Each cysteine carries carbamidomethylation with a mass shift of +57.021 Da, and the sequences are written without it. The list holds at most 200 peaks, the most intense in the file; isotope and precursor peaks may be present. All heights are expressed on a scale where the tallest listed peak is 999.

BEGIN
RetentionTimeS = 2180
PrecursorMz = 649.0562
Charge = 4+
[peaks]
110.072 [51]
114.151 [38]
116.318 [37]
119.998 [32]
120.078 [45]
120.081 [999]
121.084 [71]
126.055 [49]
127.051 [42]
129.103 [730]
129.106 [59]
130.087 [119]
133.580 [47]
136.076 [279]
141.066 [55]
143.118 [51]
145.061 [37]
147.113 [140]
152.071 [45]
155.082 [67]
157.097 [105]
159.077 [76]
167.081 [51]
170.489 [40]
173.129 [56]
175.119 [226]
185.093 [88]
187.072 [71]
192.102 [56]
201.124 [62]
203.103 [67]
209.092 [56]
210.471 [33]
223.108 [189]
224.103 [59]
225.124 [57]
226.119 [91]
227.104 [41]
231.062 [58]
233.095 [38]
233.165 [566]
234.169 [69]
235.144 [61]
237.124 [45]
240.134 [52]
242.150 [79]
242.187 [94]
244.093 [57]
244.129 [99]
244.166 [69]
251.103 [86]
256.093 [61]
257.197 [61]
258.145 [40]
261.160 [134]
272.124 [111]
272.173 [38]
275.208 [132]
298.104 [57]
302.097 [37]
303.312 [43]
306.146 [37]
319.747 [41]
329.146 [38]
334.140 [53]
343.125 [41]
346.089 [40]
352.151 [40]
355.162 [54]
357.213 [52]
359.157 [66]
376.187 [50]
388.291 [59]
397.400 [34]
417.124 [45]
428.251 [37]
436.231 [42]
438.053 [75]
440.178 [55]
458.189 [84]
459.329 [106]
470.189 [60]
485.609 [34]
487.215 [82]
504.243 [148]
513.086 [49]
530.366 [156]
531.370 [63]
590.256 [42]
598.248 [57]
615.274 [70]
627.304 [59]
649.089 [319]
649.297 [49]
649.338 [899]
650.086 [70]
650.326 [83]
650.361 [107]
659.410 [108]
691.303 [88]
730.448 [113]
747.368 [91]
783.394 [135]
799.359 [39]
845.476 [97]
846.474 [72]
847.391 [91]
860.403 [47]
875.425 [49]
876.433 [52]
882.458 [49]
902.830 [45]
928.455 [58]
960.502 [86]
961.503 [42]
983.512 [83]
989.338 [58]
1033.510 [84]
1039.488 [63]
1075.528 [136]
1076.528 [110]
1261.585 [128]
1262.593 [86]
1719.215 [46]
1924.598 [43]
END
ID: FIDKDQQPSGSEGEDDDAEAALKK (99%)
Molecular formula: C108H169N29O45; Theoretical neutral mass: 2592.1827 Da; Cleavages seen: 15 of 23; Source protein: THUMP domain-containing protein 1 (Thumpd1, Q99J36); Taxon: Mus musculus; Measured neutral mass: 2592.196 Da
Assigned peaks:
imm F: 120.081
imm F iso1: 121.084
y1-H2O: 129.103
y1-NH3: 130.087
y1: 147.113
a2: 233.165
a2 iso1: 234.169
b4-NH3++: 244.129
y2-H2O: 257.197
b2: 261.160
internal AEA: 272.124
y2: 275.208
internal GED: 302.097
internal PSGS: 329.146
internal DDD: 346.089
y7-NH3++: 357.213
internal DKD: 359.157
b3: 376.187
y3: 388.291
internal GEDD: 417.124
internal PSGSE: 458.189
y4: 459.329
internal DKDQ: 487.215
y5: 530.366
y5 iso1: 531.370
y6: 659.410
y7: 730.448
b6: 747.368
y8: 845.476
y8 iso1: 846.474
b7: 875.425
b7 iso1: 876.433
y9: 960.502
y9 iso1: 961.503
y10: 1075.528
y10 iso1: 1076.528
y12: 1261.585
y12 iso1: 1262.593

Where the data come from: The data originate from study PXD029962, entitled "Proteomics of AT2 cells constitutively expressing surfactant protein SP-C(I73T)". Material from Mus musculus was analysed. Sample conditions: strain: C57BL/6J; material: isolated lung alveolar type 2 cells; genotype: wild type (WT/CreERT). Protein cleavage by trypsin. The fragmentation method was HCD, and the measurements were made on Q Exactive HF.